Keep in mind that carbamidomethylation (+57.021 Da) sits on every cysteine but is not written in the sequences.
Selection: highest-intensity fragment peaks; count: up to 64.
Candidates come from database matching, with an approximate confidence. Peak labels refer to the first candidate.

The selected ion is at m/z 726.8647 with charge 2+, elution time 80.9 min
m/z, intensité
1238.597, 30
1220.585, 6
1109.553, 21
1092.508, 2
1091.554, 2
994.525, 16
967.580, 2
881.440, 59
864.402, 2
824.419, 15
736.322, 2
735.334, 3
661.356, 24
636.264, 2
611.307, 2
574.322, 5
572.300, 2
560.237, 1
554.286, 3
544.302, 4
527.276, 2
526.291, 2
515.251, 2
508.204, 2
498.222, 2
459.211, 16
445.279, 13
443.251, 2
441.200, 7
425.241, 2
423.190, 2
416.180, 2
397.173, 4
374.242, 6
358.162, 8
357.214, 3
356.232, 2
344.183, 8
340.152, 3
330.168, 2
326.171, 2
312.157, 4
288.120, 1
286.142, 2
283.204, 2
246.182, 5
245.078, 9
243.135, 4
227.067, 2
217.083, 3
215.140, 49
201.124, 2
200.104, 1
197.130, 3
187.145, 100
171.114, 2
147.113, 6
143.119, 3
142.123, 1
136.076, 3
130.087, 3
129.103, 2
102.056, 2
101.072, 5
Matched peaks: y1 +K = 147.11, y2 +V = 246.18, y3 +Q = 374.24, y4 +A = 445.28, y5 +E = 574.32, y6 +S = 661.36, y7 +Y = 824.42, y8 +G = 881.44, y9 +L = 994.53, y10 +D = 1109.55, y11 +E = 1238.60, b2 +TL = 215.14, b3 +E = 344.18, b4 +D = 459.21, b5 +L = 572.30, y1-H2O = 129.10, y1-NH3 = 130.09, y3-H2O = 356.23, y3-NH3 = 357.21, y11-H2O = 1220.59, b2-H2O = 197.13, b3-H2O = 326.17, b4-H2O = 441.20, b5-H2O = 554.29, b6-H2O = 611.31, a2 = 187.15, a5 = 544.30, internal LG-CO = 143.12, internal LG = 171.11, internal AQ = 200.10, internal SE = 217.08, internal ED-H2O = 227.07, internal LE = 243.14, internal ED = 245.08, internal DLG = 286.14, internal SEA = 288.12, internal LED-H2O = 340.15, internal LED = 358.16, internal SEAQ = 416.18, imm. Q = 101.07, imm. E = 102.06, imm. Y = 136.08
Assignment: TLEDLGYSEAQVK 99%
PTMs: none | Elemental formula: C63H101N15O24 | Monoisotopic mass: 1451.7144 Da | Precursor error: +0.3 ppm | Bonds covered: 11 of 12

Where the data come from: The peptides come from proteins digested with trypsin. Instrument = Q Exactive.